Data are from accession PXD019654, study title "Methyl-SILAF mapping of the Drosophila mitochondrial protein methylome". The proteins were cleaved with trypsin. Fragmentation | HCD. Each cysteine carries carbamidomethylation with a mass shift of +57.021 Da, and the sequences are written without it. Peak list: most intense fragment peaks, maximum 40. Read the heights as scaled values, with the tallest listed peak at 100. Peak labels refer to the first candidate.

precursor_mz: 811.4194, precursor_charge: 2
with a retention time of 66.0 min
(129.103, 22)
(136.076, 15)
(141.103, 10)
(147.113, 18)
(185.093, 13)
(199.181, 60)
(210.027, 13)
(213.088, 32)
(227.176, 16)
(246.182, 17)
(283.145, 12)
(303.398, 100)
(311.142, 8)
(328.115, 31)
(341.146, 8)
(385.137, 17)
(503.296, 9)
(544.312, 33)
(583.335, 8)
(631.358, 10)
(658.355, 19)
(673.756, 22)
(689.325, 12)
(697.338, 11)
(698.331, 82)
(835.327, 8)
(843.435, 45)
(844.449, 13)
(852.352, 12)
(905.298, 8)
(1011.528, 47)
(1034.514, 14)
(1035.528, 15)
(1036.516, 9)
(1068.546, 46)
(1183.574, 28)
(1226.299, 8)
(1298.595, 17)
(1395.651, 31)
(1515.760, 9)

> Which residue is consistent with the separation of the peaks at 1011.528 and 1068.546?
A difference of 57.018 is observed; it matches glycine (G), residue mass 57.021.

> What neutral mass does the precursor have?
It comes to 1620.824 Da, via (m/z − 1.00728) × 2.

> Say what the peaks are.
698.331	y14^2
199.181	a2
1011.528	y10
1068.546	y11
843.435	y8
544.312	y5
213.088	PD internal
328.115	PDN(deam) internal
1395.651	y14
1183.574	y12
129.103	y1-H2O
658.355	y6
147.113	y1
246.182	y2
385.137	PDN(deam)G internal
1298.595	y13
227.176	b2
185.093	PS internal
689.325	y14-H2O^2
341.146	N(deam)GPA internal

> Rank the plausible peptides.
IIPDN(deam)GPAGQNPSNVK
Match probability: 99%

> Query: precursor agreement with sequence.
With a calculated m/z of 811.4127, the error comes to +8.3 ppm.

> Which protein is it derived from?
2-oxoglutarate dehydrogenase, mitochondrial (Ogdh1, A8JNU6), residues 876 to 891.

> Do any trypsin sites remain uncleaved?
None present.